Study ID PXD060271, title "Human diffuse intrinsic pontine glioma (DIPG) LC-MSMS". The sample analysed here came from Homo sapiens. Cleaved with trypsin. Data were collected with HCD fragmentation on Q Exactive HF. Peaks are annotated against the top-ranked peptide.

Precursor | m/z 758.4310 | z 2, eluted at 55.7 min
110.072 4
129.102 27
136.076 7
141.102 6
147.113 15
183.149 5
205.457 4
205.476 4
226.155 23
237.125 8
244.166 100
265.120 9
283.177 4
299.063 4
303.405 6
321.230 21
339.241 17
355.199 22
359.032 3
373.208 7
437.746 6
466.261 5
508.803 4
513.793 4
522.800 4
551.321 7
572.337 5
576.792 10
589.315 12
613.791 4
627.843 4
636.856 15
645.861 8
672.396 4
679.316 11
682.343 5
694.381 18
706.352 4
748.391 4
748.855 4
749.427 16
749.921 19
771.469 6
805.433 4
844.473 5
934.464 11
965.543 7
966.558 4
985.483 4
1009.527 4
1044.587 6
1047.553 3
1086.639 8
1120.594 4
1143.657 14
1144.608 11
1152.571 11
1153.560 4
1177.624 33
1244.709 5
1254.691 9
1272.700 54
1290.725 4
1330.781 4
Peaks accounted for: y1 at 147.113, y2 at 244.166, y3 at 373.208, y6 at 672.396, y7 at 771.469, y8 at 965.543, y10 at 1177.624, y10²⁺ at 589.315, y11 at 1290.725, y11²⁺ at 645.861, y12²⁺ at 694.381, b2 at 226.155, b3 at 339.241, b5 at 551.321, b7 at 844.473, b8²⁺ at 466.261, b9 at 1044.587, b9²⁺ at 522.800, b10 at 1143.657, b10²⁺ at 572.337, b11 at 1272.700, b11²⁺ at 636.856, y1-H2O at 129.102, y3-H2O at 355.199, b3-H2O at 321.230, b9-H2O²⁺ at 513.793, b11-H2O at 1254.691, b11-H2O²⁺ at 627.843, a11 at 1244.709, prec-H2O²⁺ at 749.427, prec-NH3²⁺ at 749.921, int PDH[Carbamidomethyl]VSI at 706.352, Imm-H at 110.072
Assignment: KPLPDH[Carbamidomethyl]VSIVEPK (probable)
Elemental formula: C69H114N18O20
Mass error: +1.2 ppm
Bonds covered: 11 of 12
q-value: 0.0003
Species: Homo sapiens
Order not shown by the fragments: P4-D5